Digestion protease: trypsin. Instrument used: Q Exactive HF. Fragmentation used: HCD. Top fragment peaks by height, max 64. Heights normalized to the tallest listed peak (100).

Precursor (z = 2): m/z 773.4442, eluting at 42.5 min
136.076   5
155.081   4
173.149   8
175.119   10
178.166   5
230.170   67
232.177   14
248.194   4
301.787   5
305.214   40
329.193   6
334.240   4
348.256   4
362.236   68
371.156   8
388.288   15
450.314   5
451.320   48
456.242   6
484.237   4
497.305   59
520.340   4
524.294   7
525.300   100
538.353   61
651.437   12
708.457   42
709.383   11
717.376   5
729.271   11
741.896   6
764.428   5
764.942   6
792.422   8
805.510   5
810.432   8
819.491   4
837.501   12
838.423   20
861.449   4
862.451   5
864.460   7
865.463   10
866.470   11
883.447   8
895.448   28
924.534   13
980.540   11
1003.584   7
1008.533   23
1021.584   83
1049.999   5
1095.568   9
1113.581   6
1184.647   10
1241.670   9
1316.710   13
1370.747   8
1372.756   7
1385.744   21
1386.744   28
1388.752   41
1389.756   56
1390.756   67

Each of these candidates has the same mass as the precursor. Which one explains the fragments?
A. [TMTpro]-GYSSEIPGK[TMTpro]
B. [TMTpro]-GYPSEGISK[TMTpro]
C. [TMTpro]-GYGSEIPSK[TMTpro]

Final answer: B, [TMTpro]-GYPSEGISK[TMTpro]. Matching b and y ions: 6 for A, 15 for B and 8 for C.

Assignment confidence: 99%
Ion assignments:
ion	m/z
Y immonium	136.076
cleaved tag	305.214
a1	334.240
b1	362.236
int(PSEG)	371.156
y1	451.320
int(PSEGI)	484.237
a2	497.305
y2-H2O	520.340
b2	525.300
y2	538.353
y3	651.437
y4	708.457
b4	709.383
a5	810.432
y5-H2O	819.491
y5	837.501
b5	838.423
b6	895.448
y6	924.534
a7	980.540
y7-H2O	1003.584
b7	1008.533
y7	1021.584
b8	1095.568
y8	1184.647